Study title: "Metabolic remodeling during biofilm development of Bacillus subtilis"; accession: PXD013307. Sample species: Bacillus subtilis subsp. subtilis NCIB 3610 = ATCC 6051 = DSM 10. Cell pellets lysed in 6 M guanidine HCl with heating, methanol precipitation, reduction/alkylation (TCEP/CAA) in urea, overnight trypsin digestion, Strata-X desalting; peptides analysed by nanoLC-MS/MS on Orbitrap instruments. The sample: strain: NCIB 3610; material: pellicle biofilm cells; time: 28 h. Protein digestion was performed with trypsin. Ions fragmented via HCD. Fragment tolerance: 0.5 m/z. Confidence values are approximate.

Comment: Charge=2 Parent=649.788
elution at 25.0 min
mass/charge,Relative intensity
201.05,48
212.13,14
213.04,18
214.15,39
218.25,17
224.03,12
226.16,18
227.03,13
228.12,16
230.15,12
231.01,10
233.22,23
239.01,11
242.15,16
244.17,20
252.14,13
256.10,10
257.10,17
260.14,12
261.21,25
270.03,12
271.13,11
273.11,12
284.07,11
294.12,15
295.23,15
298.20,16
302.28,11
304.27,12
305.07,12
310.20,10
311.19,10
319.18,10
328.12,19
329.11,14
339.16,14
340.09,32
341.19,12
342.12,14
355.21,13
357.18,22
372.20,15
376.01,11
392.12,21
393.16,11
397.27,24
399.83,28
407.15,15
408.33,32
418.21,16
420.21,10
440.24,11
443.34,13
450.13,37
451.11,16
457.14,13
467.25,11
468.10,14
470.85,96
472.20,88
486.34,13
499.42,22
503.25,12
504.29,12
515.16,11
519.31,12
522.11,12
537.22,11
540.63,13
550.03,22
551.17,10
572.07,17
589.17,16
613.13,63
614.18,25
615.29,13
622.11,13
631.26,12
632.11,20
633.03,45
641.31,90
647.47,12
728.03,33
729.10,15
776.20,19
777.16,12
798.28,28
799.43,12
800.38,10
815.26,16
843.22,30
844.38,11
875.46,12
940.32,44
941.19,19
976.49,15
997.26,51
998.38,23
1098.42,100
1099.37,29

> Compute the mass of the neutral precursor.
1297.561 Da, obtained as 2 × (m/z − 1.00728).

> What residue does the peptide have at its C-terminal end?
That is arginine (R).

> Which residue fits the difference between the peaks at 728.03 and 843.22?
The spacing of 115.19 matches aspartate (D), whose residue mass is 115.03.

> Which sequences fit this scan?
TVTGPDDYGSMR (very strong, 99%)

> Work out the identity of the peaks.
  1098.42 y10
  470.85 y8(2+)
  613.13 y5
  997.26 y9
  201.05 b2
  940.32 y8
  450.13 y4
  728.03 y6
  843.22 y7
  1099.37 y10 iso1
  614.18 y5 iso1
  998.38 y9 iso1
  941.19 y8 iso1
  451.11 y4 iso1
  729.10 y6 iso1
  844.38 y7 iso1
  284.07 b3-H2O

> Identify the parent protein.
UvrABC system protein C (uvrC, P14951), residues 418 to 429.

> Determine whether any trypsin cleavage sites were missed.
Missed sites: 0.

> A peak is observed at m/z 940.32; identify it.
Ion y8 is the peak at m/z 940.32: the last 8 residues (PDDYGSMR), charge 1+.

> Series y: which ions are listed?
y4, y5, y6, y7, y8, y9 and y10.